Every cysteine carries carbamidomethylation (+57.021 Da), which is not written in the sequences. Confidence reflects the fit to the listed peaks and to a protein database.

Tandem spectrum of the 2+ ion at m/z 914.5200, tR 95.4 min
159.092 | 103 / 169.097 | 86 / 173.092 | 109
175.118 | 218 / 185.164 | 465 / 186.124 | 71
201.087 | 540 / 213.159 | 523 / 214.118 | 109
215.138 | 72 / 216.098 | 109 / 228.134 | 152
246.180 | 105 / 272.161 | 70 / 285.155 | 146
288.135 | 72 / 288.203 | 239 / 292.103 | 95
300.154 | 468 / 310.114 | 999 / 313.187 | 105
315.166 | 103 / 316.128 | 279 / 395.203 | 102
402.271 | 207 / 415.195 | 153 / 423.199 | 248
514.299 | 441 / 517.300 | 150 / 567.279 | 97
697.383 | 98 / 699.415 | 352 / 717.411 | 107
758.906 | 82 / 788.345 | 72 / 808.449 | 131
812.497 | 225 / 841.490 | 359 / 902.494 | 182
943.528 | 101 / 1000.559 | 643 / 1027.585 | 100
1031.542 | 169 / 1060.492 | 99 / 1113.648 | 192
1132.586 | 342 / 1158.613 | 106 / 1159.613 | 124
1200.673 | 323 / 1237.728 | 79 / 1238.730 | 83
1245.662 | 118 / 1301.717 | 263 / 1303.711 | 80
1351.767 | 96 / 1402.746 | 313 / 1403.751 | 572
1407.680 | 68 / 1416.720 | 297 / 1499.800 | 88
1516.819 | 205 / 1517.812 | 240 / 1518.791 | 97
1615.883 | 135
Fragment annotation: 175.118 y(1) | 288.203 y(2) | 514.299 y(4) | 699.415 y(6) | 812.497 y(7) | 943.528 y(8) | 1000.559 y(9) | 1113.648 y(10) | 1200.673 y(11) | 1301.717 y(12) | 1402.746 y(13) | 1516.819 y(14) | 758.906 y(14)^2 | 1615.883 y(15) | 808.449 y(15)^2 | 213.159 b(2) | 1499.800 y(14)-NH3 | 697.383 b(7)-H2O | 185.164 a(2) | 313.187 VVN internal | 315.166 VNT internal | 1517.812 y(14) M+1
Proposed peptide: LVVNTTSLGMIGKPELR
Est. probability: 99%
Mods: none | Formula: C80H142N22O24S | Monoisotopic mass: 1827.0288 Da | Share of listed intensity explained: 42% | Cleavages seen: 13 of 16 | Taxon: Ruegeria pomeroyi | Order not fixed by the main ion series: L1-V2, G12-K13, P14-E15

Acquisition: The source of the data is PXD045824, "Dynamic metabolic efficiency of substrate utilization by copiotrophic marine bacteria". The study's record names Alteromonas macleodii and Ruegeria pomeroyi DSS-3. Enzymatic digestion was performed using trypsin. Spectra from Orbitrap Fusion.